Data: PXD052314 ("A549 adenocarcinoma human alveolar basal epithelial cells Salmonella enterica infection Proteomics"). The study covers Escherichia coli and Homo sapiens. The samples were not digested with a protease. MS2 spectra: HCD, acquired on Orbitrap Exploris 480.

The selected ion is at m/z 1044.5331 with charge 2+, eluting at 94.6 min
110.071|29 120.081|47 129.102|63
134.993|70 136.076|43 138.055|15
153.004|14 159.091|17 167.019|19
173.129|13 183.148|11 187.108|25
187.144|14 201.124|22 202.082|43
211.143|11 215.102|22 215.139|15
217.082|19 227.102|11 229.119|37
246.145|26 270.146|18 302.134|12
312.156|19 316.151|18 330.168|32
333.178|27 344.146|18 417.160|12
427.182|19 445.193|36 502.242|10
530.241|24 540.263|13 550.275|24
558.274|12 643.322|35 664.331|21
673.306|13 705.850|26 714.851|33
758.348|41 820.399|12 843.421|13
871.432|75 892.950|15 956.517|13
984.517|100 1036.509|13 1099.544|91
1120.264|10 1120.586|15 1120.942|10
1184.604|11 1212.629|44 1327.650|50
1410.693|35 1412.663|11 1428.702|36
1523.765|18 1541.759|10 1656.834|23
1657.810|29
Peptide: TGFSHIDLIDLDTIDVSNL
P(correct): 0.99
Formula: C92H146N22O33
Theoretical neutral mass: 2087.0423 Da
Explained intensity: 66%
Bonds covered: 11 of 18
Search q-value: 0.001
Source protein: SUMO-activating enzyme subunit 2 (UBA2, Q9UBT2)
Location: 39-57
Order not shown by the fragments: T1-H5, I14-V16, N18-L19
Explained peaks:
mz,ion
110.071,immonium H
120.081,immonium F
187.108,int VS
187.144,int TI-CO
202.082,int SN
215.102,int DV
215.139,int TI
217.082,int DT
229.119,y2-NH3
246.145,y2
302.134,int DVS
312.156,int LDT-H2O
316.151,y3-NH3
330.168,int LDT
333.178,y3
344.146,int DLD
445.193,int DLDT
502.242,a5
530.241,b5
550.275,b10^2+
643.322,b6
664.331,b12^2+
705.850,b13-H2O^2+
714.851,b13^2+
758.348,b7
871.432,b8
956.517,a9
984.517,b9
1099.544,b10
1212.629,b11
1327.650,b12
1410.693,b13-H2O
1428.702,b13
1523.765,b14-H2O